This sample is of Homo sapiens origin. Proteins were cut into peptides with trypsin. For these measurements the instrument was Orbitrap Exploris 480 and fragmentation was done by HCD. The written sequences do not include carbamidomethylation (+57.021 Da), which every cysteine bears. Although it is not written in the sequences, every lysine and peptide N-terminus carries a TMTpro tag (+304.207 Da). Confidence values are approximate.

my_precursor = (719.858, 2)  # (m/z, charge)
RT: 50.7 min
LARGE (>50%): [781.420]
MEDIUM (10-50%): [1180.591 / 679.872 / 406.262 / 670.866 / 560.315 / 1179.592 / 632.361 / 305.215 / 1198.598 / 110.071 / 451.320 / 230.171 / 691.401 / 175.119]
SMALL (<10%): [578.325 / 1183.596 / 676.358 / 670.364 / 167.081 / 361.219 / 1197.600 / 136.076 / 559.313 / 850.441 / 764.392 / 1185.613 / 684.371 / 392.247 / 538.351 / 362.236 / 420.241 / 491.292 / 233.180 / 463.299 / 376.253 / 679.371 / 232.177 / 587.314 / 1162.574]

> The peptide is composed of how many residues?
The peptide has 9 residues.

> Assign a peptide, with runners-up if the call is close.
WS[Phospho]PPPEVSR, probability 99%

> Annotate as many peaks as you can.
[(781.420, "y7"), (670.866, "parent-98^2+"), (560.315, "b2-98"), (305.215, "whole tag"), (175.119, "y1"), (361.219, "y3"), (850.441, "y8-98"), (764.392, "y7-17"), (684.371, "y6"), (491.292, "b1"), (463.299, "a1"), (587.314, "y5")]

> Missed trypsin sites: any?
None.

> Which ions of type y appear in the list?
y1, y3, y5, y6 and y7.

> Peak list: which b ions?
b1.